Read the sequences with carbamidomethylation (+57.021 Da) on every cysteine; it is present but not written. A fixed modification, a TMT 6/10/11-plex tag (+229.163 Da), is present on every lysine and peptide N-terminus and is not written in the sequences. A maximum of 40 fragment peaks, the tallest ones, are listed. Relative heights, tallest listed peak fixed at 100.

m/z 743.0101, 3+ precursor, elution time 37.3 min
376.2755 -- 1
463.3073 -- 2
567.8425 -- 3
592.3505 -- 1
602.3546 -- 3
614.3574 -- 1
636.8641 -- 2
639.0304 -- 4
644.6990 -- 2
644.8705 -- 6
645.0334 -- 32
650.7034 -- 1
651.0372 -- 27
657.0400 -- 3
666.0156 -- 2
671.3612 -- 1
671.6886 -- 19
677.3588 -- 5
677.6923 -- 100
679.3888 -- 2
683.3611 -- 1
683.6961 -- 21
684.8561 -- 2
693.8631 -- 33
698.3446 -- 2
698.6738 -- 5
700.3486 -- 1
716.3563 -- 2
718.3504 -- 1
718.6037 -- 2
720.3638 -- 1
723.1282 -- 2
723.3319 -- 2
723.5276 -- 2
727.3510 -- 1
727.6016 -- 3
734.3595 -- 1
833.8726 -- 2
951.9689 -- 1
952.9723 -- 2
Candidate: RNNYKS(ph)S(ph)S(ph)ESK
Probability correct: 85%
Could also be: anything else (15%)
Chemical formula: C76[13C]12H149N21[15N]3O36P3
Calculated monoisotopic mass: 2226.0093 Da
Precursor mass error: -0.4 ppm
Bonds covered: 5 of 10
Protein's organism: Plasmodium falciparum
Observed mass: 2226.008 Da
Fragment matches: 567.84: b5²⁺ | 602.35: b6-H3PO4²⁺ | 463.31: y2 | 833.87: b9-H3PO4²⁺ | 592.35: y3 | 614.36: b3 | 376.28: y1

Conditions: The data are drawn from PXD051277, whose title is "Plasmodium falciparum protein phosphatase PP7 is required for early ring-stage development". Taxon: Plasmodium falciparum 3D7. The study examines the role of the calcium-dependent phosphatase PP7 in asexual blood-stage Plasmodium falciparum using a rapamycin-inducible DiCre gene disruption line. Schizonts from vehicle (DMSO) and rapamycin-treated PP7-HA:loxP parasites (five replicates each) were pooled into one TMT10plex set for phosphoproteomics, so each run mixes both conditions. Experimental condition: strain: 3D7 DiCre PP7-HA:loxP; material: schizonts (saponin-lysed parasite pellet); medium: RPMI 1640 with Albumax II in human erythrocytes; extract: SMOAC phosphopeptide enrichment, basic reversed-phase fractionation; tmt channels: vehicle (DMSO) vs rapamycin-induced PP7 disruption, 5 each; fraction: fraction 4. Protease for the digest: trypsin. Spectra from Orbitrap Eclipse, fragmentation method CID.